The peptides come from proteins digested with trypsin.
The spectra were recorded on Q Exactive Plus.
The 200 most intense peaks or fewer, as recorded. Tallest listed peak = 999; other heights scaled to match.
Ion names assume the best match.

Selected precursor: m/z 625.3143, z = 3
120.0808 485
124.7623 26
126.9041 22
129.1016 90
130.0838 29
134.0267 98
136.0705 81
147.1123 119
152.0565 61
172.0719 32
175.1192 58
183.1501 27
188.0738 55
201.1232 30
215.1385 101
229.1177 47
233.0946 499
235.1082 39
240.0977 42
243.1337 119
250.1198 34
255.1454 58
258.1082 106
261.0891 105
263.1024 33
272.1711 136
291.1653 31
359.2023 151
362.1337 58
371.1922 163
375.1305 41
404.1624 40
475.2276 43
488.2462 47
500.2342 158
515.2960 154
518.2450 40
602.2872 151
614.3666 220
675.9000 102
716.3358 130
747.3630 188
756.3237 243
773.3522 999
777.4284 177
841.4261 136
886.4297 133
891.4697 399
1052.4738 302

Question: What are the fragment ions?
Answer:
imm. F	120.08
internal GN	172.07
y1	175.12
internal LD-CO	201.12
a2	215.14
internal LD	229.12
internal DF-CO	235.11
internal EQ-H2O	240.10
b2	243.13
y2-NH3	255.15
internal EQ	258.11
internal DF	263.10
y2	272.17
y3	359.20
b3	371.19
y4	488.25
b4	500.23
y5	602.29
y6	716.34
y7-NH3	756.32
y7	773.35
b7	841.43
y8	886.43

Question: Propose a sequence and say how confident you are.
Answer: LEQEILDFIGNNESPR
Chance of being right: 0.99

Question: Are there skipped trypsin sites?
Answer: No.

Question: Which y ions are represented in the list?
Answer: y1, y2, y3, y4, y5, y6, y7 and y8.

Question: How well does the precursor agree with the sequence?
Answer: With a calculated m/z of 625.3145, the error comes to -0.4 ppm.